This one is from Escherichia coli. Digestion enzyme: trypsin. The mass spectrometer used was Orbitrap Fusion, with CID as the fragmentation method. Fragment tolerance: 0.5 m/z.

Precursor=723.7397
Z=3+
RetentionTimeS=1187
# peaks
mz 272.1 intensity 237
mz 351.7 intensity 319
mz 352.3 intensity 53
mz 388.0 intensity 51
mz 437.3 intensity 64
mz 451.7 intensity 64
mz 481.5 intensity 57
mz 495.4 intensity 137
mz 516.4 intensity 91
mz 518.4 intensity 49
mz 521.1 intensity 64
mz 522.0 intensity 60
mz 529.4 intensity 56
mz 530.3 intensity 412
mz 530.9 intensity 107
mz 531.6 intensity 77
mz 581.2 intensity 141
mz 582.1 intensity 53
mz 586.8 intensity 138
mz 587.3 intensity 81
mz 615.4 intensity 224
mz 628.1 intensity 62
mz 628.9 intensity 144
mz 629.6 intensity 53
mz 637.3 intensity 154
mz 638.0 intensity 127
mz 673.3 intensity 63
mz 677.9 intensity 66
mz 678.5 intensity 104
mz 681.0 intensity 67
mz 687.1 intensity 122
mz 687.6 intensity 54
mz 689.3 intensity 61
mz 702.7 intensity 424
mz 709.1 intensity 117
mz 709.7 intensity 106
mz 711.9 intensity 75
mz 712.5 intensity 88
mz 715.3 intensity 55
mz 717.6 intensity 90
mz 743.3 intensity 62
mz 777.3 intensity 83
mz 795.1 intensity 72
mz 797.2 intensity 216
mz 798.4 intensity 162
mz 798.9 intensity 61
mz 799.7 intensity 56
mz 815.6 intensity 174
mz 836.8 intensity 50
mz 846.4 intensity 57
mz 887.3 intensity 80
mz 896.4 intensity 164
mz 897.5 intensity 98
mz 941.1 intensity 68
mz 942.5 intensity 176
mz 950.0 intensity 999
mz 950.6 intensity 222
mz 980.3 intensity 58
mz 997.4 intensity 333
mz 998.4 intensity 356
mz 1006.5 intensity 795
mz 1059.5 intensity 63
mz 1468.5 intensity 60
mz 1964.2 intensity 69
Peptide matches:
* [+229.1629]-K[+229.1629]DAQSALTVSETTFGR, firm
Mods: a TMT 6/10/11-plex tag on the N-terminus and a TMT 6/10/11-plex tag on K1 | Elemental formula: C88[13C]8H159N23[15N]2O31 | Monoisotopic mass: 2168.1843 Da | Precursor mass error: +6.0 ppm | Share of listed intensity explained: 32% | Protein match: Large ribosomal subunit protein uL4 (rplD, P60725) | Position in protein: 6-21 | Protein's organism: Escherichia coli | Neutral mass: 2168.197 Da | Specificity: one end was not made by the enzyme | Order not fixed by the main ion series: A3-Q4, S5-A6, S10-E11, T12-G15
Peak identities: 530.3: b6++ | 998.4: b15++ | 997.4: y9 | 351.7: b2++ | 797.2: y7 | 896.4: y8 | 637.3: b8++ | 581.2: y5 | 586.8: b7++ | 687.1: b9++ | 897.5: y8 isotope | 587.3: b1 | 887.3: b13-H2O++ or b13-NH3++ | 795.1: b11++ | 677.9: b9-H2O++ | 451.7: b4++ | 1059.5: b6 | 582.1: y5 isotope